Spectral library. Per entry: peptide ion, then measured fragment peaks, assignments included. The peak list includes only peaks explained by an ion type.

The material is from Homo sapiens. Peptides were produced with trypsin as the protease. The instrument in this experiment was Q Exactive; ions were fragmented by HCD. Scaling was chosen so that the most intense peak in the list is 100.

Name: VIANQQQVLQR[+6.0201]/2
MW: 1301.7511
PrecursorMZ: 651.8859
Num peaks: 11
181.14 43 y1
185.13 25 internal IA
185.16 100 a2
213.16 52 b2
422.29 39 y3
521.36 31 y4
777.47 31 y6
888.50 25 y7-NH3
905.51 29 y7
1019.57 29 y8
1090.59 78 y9
Confidence: 99%

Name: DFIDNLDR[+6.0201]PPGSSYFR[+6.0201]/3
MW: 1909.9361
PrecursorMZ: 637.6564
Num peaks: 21
120.08 40 immonium F
136.08 19 immonium Y
181.14 13 y1
201.12 8 internal ID-CO
228.14 5 internal NL
229.12 6 internal ID
230.08 5 internal DN
235.11 100 a2
263.10 40 b2
311.18 5 y2-NH3
458.74 10 y8++
539.80 30 y9++
597.31 26 y10++
653.85 12 y11++
702.36 5 y12-NH3++
710.87 50 y12++
722.35 5 y6
759.87 14 y13-NH3++
768.39 100 y13++
824.93 55 y14++
916.46 23 y8
Confidence: 99%